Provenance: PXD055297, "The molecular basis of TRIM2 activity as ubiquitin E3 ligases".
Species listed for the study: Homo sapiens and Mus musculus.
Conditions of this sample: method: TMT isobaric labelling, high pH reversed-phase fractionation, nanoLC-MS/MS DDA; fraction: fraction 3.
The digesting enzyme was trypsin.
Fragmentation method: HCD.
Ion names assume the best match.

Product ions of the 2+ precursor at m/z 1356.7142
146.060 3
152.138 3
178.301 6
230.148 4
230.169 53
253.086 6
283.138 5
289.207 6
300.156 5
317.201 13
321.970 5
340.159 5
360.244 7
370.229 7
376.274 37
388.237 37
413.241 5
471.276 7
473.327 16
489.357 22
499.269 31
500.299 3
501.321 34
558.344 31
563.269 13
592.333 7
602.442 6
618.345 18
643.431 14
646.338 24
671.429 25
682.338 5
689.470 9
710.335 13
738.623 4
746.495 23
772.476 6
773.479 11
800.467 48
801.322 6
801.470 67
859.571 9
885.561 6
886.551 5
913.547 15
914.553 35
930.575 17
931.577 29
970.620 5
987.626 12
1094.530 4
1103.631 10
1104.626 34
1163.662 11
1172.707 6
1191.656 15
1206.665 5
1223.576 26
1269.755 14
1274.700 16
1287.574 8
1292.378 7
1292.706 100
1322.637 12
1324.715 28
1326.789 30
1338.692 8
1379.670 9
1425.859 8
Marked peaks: intact tag at 230.169 | b2-CH4SO at 370.229 | y1 at 376.274 | y2 at 489.357 | b3-CH4SO at 499.269 | b3 at 563.269 | y3 at 602.442 | b4-CH4SO at 646.338 | a4 at 682.338 | y4 at 689.470 | b4 at 710.335 | y5 at 746.495 | y6 at 859.571 | y7-NH3 at 970.620 | y7 at 987.626 | b8-CH4SO at 1094.530 | y9 at 1172.707 | b9-CH4SO at 1223.576 | y10 at 1269.755 | b9 at 1287.574 | b10-CH4SO at 1322.637 | prec-CH4SO++ at 1324.715 | y11 at 1326.789 | b11-CH4SO at 1379.670 | y12 at 1425.859
Top candidate: (tmt)-GM(ox)EFPSTYEVGPGQQLGSILK(tmt) (near certain, 99%)
Molecular formula: C116[13C]8H196N26[15N]2O37S
Theoretical neutral mass: 2711.4246 Da
Order taken from the database: G1-E3, P5-E9, G13-Q14